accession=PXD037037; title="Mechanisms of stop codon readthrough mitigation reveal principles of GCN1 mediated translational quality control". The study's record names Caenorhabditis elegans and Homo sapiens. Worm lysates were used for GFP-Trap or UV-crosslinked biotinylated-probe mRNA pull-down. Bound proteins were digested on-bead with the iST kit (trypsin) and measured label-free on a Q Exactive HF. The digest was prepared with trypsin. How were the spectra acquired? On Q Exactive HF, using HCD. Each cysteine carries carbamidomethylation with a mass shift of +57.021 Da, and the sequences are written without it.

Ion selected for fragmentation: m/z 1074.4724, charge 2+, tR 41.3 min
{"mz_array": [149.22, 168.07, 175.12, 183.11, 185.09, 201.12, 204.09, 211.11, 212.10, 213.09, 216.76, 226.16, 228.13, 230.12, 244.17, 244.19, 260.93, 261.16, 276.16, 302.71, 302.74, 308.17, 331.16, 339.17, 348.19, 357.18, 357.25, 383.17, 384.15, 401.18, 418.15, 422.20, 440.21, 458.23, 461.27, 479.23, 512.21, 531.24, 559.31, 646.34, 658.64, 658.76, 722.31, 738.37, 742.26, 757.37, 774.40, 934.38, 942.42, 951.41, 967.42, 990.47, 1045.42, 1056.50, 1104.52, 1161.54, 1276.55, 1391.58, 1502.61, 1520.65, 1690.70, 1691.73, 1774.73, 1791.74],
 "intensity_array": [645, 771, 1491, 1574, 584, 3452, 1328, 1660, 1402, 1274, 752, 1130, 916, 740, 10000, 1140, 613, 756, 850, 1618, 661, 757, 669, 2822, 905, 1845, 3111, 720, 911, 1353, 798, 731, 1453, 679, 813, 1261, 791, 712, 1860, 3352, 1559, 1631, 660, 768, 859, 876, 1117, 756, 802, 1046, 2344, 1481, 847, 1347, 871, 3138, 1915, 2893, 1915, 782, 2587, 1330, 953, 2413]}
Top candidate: EVQTGNQDDGNSEQSSDLPK (confidence 99%)
Mods: none; Formula: C84H134N26O40; Theoretical neutral mass: 2146.9251 Da; Matched intensity: 62%; Source protein: FK506-binding protein 5-like (CELE_F56D5.6, Q20881); Species: Caenorhabditis elegans; Measured neutral mass: 2146.930 Da; Stretches of unproven order: E1-Q3, G5-Q7, S12-E13, S16-D17, P19-K20
Fragment matches: [(201.12, "a2"), (211.11, "b2-H2O"), (212.10, "int. QT-H2O"), (226.16, "y2-H2O"), (228.13, "int. VQ"), (230.12, "int. QT"), (244.17, "y2"), (339.17, "b3-H2O"), (357.18, "b3"), (357.25, "y3"), (401.18, "int. QTGN"), (418.15, "int. QSSD"), (440.21, "b4-H2O"), (458.23, "b4"), (559.31, "y5"), (646.34, "y6"), (757.37, "y7-NH3"), (774.40, "y7"), (951.41, "y18-H2O²⁺"), (990.47, "y9"), (1104.52, "y10"), (1161.54, "y11"), (1276.55, "y12"), (1391.58, "y13"), (1502.61, "b14"), (1690.70, "y16"), (1774.73, "y17-NH3"), (1791.74, "y17")]